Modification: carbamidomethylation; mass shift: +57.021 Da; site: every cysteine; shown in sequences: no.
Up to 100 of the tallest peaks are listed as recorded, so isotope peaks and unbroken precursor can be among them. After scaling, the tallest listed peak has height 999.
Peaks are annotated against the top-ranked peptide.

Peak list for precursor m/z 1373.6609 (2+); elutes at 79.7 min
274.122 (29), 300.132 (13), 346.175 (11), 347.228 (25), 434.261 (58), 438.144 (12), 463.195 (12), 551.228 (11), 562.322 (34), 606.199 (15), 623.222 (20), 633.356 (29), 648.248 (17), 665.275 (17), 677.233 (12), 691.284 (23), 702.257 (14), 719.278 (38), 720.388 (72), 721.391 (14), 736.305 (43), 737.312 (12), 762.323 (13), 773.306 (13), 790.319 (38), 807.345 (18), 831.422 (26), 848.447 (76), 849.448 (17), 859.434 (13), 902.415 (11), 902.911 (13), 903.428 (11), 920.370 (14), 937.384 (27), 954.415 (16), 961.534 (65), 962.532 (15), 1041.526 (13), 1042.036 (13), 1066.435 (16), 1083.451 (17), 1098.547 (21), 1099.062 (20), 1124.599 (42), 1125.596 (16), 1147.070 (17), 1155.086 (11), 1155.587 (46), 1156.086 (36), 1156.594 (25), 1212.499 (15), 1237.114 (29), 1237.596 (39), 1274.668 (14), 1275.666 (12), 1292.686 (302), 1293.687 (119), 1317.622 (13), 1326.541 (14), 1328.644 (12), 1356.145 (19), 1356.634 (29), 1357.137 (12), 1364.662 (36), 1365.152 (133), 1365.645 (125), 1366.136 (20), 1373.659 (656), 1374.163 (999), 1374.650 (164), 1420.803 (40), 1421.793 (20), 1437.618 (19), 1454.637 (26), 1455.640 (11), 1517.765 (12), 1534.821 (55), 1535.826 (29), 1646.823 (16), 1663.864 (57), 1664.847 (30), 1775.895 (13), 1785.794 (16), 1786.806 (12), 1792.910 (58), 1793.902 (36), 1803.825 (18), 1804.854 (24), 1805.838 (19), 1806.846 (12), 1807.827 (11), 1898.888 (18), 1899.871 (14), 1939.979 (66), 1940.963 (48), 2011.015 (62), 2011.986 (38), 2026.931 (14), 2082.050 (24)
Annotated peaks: 347.228 is y3 | 434.261 is y4 | 562.322 is y5 | 633.356 is y6 | 720.388 is y7 | 848.447 is y8 | 961.534 is y9 | 1124.599 is y10 | 1292.686 is y12 | 1534.821 is y14 | 1663.864 is y15 | 1792.910 is y16 | 1939.979 is y17 | 2011.015 is y18 | 2082.050 is y19 | 1041.526 is y19^2 | 1098.547 is y20^2 | 1237.114 is y22^2 | 274.122 is b2 | 551.228 is b4 | 665.275 is b5 | 736.305 is b6 | 807.345 is b7 | 954.415 is b8 | 1083.451 is b9 | 1212.499 is b10 | 1326.541 is b11 | 1454.637 is b12 | 1785.794 is b15 | 1898.888 is b16 | 2026.931 is b17 | 831.422 is y8-17 | 1274.668 is y12-18 | 1646.823 is y15-17 | 1775.895 is y16-17 | 1147.070 is y21-17^2 | 648.248 is b5-17 | 719.278 is b6-17 | 790.319 is b7-17 | 937.384 is b8-17 | 1066.435 is b9-17 | 1437.618 is b12-17 | 1364.662 is p-18^2 | 1365.152 is p-17^2 | 1373.659 is p^2 | 300.132 is internal-NNA | 438.144 is internal-CYN | 463.195 is internal-YNNA | 721.391 is y7 13C | 737.312 is b6 13C | 849.448 is y8 13C | 962.532 is y9 13C | 1042.036 is y19^2 13C | 1125.596 is y10 13C | 1275.666 is y12-18 13C | 1293.687 is y12 13C | 1365.645 is p-17^2 13C | 1366.136 is p-17^2 13C2 | 1374.163 is p^2 13C | 1455.640 is b12 13C | 1535.826 is y14 13C | 1786.806 is b15 13C | 1793.902 is y16 13C
First choice: LCYNNAAFEENKPAYIQSAQSSIK
Chance of being right: 99%
PTMs: only the fixed ones; Formula: C120H184N32O40S; Calculated monoisotopic mass: 2745.3068 Da; Precursor mass error: +0.2 ppm; Explained intensity: 81%; Cleavages seen: 18 of 23; Precursor neutral mass: 2745.307 Da; Residues the ladder does not order: L1-C2, Y3-N4, P13-A14, S22-K24

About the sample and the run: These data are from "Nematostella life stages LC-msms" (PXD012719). The sample is from Nematostella vectensis. Enzyme used for proteolysis: trypsin. Peptides were fragmented with HCD and the spectra were recorded on Q Exactive.